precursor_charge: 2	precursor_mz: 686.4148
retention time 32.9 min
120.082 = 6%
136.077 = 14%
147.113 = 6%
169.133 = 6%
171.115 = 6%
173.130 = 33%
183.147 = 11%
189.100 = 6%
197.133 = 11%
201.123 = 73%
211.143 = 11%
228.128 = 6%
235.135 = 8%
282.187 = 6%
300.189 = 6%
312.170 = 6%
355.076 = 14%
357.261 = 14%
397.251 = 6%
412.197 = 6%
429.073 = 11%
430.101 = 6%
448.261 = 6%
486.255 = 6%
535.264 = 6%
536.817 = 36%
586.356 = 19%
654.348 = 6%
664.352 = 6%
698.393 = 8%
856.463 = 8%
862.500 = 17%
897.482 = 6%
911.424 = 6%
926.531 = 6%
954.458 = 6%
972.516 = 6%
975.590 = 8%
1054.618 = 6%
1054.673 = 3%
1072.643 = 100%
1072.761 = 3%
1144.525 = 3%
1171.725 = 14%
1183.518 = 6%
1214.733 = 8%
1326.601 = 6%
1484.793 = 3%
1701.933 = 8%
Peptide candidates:
1. TVVPIGSLFTPLK	90%
Elemental formula: C66H110N14O17
Calculated monoisotopic mass: 1370.8173 Da
Backbone bonds with an ion: 5 of 12
Observed mass: 1370.815 Da
Residues whose order the peaks leave open: T1-V2, G6-L12
Assigned peaks: 147.11: y1 | 862.50: y8 | 975.59: y9 | 1072.64: y10 | 536.82: y10++ | 1171.73: y11 | 586.36: y11++ | 201.12: b2 | 300.19: b3 | 397.25: b4 | 1054.62: y10-H2O | 173.13: a2 | 211.14: internal PI | 120.08: F immonium

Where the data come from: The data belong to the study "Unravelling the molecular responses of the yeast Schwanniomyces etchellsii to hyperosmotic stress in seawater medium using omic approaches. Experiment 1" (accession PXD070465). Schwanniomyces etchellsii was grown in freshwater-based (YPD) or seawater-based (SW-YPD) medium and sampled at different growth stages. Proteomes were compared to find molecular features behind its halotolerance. Experimental condition: organism: Schwanniomyces etchellsii; strain: CECT 11406; material: yeast cells. Cleaved with trypsin. The instrument in this experiment was TripleTOF 6600+.